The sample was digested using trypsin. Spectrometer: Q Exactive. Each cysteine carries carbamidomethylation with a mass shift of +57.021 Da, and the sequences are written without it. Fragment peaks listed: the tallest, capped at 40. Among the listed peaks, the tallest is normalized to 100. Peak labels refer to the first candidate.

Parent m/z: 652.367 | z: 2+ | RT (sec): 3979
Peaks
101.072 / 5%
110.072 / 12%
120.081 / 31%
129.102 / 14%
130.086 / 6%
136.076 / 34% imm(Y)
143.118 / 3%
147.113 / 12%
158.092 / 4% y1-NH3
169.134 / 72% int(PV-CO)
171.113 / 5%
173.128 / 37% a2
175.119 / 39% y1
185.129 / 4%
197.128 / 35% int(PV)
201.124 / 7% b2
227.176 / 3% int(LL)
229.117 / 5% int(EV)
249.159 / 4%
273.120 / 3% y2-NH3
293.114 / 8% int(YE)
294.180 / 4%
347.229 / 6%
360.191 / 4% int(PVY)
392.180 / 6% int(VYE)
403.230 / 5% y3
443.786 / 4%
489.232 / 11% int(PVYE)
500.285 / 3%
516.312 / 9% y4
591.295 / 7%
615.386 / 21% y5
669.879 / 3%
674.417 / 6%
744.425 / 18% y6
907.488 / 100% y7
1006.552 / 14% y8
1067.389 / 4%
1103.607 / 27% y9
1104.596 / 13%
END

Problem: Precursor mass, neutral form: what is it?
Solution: 1302.719 Da, calculated as (m/z − 1.00728) × 2.

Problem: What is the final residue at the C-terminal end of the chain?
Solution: R, arginine.

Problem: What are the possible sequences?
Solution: SLPVYEVLLDR, 0.99